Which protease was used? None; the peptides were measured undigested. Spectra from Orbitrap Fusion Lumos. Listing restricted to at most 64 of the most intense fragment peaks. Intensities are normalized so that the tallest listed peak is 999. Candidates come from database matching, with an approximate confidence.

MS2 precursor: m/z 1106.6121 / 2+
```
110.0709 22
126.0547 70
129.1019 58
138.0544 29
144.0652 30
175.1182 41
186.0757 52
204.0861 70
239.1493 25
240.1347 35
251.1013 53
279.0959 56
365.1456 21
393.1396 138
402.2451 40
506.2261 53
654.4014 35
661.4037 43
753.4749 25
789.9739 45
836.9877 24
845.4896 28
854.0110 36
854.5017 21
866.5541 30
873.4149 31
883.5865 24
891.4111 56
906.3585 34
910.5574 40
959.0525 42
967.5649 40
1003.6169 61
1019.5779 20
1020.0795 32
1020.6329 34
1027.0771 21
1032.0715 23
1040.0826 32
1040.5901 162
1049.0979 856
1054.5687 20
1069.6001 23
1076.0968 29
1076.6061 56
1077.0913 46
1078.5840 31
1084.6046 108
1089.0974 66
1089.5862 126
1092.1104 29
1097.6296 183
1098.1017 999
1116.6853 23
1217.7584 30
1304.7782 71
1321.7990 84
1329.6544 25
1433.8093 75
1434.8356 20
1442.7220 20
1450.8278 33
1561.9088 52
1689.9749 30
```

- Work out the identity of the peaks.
  402.2451 is y(4)+, 883.5865 is y(8)+, 1020.6329 is y(9)+, 1321.7990 is y(12)+, 661.4037 is y(12)++, 1450.8278 is y(13)+, 789.9739 is y(14)++, 854.0110 is y(15)++, 910.5574 is y(16)++, 967.5649 is y(17)++, 1049.0979 is y(18)++, 279.0959 is b(2)+, 393.1396 is b(3)+, 506.2261 is b(4)+, 891.4111 is b(7)+, 1329.6544 is b(11)+, 1442.7220 is b(12)+, 1040.5901 is b(17)++, 654.4014 is y(6)-NH3+, 753.4749 is y(7)-NH3+, 866.5541 is y(8)-NH3+, 1003.6169 is y(9)-NH3+, 1116.6853 is y(10)-NH3+, 1217.7584 is y(11)-NH3+, 1304.7782 is y(12)-NH3+, 1433.8093 is y(13)-NH3+, 1561.9088 is y(14)-NH3+, 1689.9749 is y(15)-NH3+, 845.4896 is y(15)-NH3++, 959.0525 is y(17)-NH3++, 1040.0826 is y(18)-H2O++, 873.4149 is b(7)-H2O+, 1032.0715 is b(17)-NH3++, 251.1013 is a(2)+, 365.1456 is a(3)+, 1097.6296 is prec-H2O++, 1098.1017 is prec-NH3++, 110.0709 is imm. H

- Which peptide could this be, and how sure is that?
  * DYNIQKESTLHLVLRLRGG: 0.99

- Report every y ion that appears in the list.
  y4, y8, y9, y12, y13, y14, y15, y16, y17 and y18.

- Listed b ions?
  b2, b3, b4, b7, b11, b12 and b17.